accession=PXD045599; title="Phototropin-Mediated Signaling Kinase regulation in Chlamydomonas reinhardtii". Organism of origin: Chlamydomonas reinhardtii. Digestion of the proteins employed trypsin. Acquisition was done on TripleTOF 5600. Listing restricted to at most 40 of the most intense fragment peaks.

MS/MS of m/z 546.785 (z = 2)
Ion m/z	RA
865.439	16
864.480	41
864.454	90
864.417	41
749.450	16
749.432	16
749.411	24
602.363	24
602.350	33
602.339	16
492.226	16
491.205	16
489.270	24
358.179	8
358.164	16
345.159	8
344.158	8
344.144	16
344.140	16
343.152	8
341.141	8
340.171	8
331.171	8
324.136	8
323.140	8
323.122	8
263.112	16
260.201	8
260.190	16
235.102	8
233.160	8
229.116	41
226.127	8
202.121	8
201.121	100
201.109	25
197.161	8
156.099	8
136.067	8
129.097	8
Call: DIDFINDKL - very strong
Modifications: none; Intensity explained: 45%; Bond coverage: 5 of 8; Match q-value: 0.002; Precursor neutral mass: 1091.555 Da; Order not fixed by the main ion series: D1-I2, N6-D7, K8-L9
Fragment assignments: [(260.201, "y2"), (489.270, "y4"), (602.350, "y5"), (749.411, "y6"), (864.454, "y7"), (229.116, "b2"), (344.144, "b3"), (491.205, "b4"), (201.121, "a2")]